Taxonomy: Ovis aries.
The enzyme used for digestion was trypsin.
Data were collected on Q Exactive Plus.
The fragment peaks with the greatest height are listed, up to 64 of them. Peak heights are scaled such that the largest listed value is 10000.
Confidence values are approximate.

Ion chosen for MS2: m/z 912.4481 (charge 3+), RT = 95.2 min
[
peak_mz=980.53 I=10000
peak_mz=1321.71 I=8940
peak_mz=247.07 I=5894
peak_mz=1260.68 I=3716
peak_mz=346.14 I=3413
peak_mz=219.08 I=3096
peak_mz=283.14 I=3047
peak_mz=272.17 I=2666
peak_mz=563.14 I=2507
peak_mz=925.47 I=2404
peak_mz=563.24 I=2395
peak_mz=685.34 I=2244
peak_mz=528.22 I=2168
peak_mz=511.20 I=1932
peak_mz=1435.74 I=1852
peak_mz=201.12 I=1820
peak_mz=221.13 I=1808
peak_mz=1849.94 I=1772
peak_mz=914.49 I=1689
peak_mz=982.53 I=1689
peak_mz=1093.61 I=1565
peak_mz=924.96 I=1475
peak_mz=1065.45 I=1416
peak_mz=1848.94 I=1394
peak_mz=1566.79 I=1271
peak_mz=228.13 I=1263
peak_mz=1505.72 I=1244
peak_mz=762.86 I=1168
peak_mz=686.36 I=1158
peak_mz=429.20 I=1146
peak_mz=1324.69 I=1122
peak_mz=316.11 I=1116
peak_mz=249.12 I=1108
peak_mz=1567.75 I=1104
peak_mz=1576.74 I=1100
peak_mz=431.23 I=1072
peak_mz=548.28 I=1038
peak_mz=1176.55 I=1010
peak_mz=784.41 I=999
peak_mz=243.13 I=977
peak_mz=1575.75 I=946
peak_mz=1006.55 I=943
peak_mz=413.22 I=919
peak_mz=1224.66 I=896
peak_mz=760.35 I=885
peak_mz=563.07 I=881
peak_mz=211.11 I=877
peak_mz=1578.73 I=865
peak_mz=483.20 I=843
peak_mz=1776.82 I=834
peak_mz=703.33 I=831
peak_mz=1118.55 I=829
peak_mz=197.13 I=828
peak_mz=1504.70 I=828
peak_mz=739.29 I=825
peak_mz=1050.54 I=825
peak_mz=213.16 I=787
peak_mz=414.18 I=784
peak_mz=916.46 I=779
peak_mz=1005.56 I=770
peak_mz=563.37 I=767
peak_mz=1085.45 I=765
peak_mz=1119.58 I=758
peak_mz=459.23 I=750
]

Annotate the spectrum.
{"y8": 980.53, "y11": 1321.71, "b2": 247.07, "b3": 346.14, "a2": 219.08, "int(PGQ)": 283.14, "y2": 272.17, "y16^2 iso1": 925.47, "y5": 685.34, "int(PGQMN)": 528.22, "y12": 1435.74, "y16 iso1": 1849.94, "y9": 1093.61, "y16^2": 924.96, "y16": 1848.94, "y13": 1566.79, "int(IEDA)": 429.20, "int(EDA)": 316.11, "y4": 548.28, "y6": 784.41, "int(IE)": 243.13, "y10": 1224.66, "int(PV)": 197.13, "int(VI)": 213.16, "int(PGQM)": 414.18, "y16-NH3^2": 916.46, "b4": 459.23}

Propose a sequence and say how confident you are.
DMVIEDALPGQMNPMLPVVHFEPR
Confidence: confident, 99%
Alternative assignments: none in contention

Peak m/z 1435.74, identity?
m/z 1435.74 is assigned as y12, that is, the last 12 residues (NPMLPVVHFEPR), charge 1+.

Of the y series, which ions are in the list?
y2, y4, y5, y6, y8, y9, y10, y11, y12, y13 and y16.